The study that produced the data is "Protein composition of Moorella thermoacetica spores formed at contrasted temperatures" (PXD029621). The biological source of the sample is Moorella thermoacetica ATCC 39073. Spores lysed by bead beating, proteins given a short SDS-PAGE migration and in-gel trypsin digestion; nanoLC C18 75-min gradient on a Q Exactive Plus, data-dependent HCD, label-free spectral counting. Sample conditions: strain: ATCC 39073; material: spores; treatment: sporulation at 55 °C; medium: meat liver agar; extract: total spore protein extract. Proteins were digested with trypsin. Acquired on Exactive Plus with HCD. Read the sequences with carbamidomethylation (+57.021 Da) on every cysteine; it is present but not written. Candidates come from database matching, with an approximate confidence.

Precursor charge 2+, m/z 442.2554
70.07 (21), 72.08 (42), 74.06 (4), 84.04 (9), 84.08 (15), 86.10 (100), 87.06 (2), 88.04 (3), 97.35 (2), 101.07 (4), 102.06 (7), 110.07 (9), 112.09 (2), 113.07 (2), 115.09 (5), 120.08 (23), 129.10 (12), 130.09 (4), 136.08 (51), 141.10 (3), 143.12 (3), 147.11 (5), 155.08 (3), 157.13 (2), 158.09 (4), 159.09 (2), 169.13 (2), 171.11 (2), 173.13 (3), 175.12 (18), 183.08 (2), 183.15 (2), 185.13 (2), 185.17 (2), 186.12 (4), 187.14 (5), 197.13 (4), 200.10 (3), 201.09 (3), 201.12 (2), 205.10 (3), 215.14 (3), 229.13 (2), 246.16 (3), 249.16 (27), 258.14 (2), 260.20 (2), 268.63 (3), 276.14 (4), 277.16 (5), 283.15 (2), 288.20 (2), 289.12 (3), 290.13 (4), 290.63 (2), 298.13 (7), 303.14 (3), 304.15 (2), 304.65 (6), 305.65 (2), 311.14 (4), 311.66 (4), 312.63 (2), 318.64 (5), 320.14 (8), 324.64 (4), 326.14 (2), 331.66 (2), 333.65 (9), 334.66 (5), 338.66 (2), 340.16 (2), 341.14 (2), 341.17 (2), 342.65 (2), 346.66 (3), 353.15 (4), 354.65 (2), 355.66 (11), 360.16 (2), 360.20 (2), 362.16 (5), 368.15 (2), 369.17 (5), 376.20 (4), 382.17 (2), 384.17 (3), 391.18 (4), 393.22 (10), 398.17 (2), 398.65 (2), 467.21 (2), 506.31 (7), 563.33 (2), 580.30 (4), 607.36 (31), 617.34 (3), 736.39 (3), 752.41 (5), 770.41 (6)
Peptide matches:
1. LYTIFAR, 0.99
Modified residues: none
Molecular formula: C43H66N10O10
Calculated mass: 882.4963 Da
Explained intensity: 48%
Protein match: Putative PAS/PAC sensor protein (Moth_0689, Q2RKN0)
Location: 106-112
Species: Moorella thermoacetica
Peak annotations: 175.12 y1, 246.16 y2, 393.22 y3, 506.31 y4, 607.36 y5, 770.41 y6, 277.16 b2, 158.09 y1-17, 229.13 y2-17, 376.20 y3-17, 752.41 y6-18, 360.20 b3-18, 249.16 a2, 187.14 internal TI-28, 197.13 internal TI-18, 215.14 internal TI, 74.06 immonium T, 86.10 immonium L/I, 112.09 immonium R-17, 120.08 immonium F, 136.08 immonium Y